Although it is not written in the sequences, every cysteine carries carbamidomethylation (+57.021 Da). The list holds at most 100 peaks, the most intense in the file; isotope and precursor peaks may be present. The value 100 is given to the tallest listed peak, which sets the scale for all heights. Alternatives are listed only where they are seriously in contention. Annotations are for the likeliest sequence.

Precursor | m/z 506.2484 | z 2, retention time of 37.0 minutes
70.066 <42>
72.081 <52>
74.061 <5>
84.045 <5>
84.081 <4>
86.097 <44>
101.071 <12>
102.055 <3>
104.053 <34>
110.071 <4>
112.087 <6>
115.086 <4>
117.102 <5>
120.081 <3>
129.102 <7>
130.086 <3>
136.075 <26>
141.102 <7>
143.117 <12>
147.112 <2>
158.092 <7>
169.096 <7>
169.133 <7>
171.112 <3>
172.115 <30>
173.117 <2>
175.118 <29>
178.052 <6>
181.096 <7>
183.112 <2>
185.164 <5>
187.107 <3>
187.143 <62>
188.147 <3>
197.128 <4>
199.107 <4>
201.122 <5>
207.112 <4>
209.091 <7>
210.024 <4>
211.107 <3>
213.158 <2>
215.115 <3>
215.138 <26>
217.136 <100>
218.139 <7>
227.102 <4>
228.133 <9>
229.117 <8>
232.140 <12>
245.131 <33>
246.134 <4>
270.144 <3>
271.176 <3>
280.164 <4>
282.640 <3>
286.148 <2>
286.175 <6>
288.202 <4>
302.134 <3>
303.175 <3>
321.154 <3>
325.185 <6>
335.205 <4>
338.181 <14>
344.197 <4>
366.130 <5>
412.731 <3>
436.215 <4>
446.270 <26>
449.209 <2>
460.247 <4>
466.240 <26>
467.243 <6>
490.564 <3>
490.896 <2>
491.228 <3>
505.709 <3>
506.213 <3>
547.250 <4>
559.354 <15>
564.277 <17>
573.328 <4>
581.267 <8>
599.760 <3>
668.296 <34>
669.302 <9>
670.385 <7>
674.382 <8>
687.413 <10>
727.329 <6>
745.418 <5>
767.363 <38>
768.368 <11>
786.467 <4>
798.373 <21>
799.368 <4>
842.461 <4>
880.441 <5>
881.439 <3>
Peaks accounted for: y1 +R at 175.12, y2 +G at 232.14, y3 +A at 303.18, y4 +Y at 466.24, y5 +D at 581.27, y6 +S at 668.30, y7 +V at 767.36, y8 +L at 880.44, b2 +ML at 245.13, b3 +V at 344.20, y1-NH3 at 158.09, y2-NH3 at 215.12, y3-NH3 at 286.15, y4-NH3 at 449.21, a2 at 217.14, internal VS-H2O at 169.10, internal LV-CO at 185.16, internal VS at 187.11, internal LV at 213.16, internal VSD at 302.13, internal SDY at 366.13, imm V at 72.08, imm L/I at 86.10, imm M at 104.05, imm R-NH3 at 112.09, imm Y at 136.08, a2 13C at 218.14, b2 13C at 246.13, y4 13C at 467.24, y6 13C at 669.30, y7 13C at 768.37, y8 13C at 881.44
Top candidate: MLVSDYAGR [confident, 99%]
PTMs: none | Theoretical neutral mass: 1010.4855 Da | Precursor error: -3.2 ppm | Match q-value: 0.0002 | Protein match: Citramalate synthase (NITMOv2_4464, A0A0K2GIQ1) | Position in protein: 326-334 | Protein's organism: Nitrospira moscoviensis | Neutral mass: 1010.482 Da | Residues whose order the peaks leave open: none
Likely interfering peptide: AVPATIIDGR, 2+, precursor 506.79. Ions: b2 at 171.11, y4 at 460.25, y5 at 573.33, y6 at 674.38, y7 at 745.42

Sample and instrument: organism=Nitrospira moscoviensis. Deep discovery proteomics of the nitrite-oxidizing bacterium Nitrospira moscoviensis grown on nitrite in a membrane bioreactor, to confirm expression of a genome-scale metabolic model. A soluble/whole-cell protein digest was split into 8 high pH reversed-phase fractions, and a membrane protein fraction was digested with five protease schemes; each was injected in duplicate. Experimental condition: run type: fraction series; strain: M-1; genome: NZ_CP011801.1; material: cells; medium: NOB mineral salts medium with nitrite; setting: membrane bioreactor, steady state; extract: soluble protein fraction, high pH reversed-phase fractionated; fraction: high pH fraction 3. The digesting enzyme was trypsin. MS used: Q Exactive.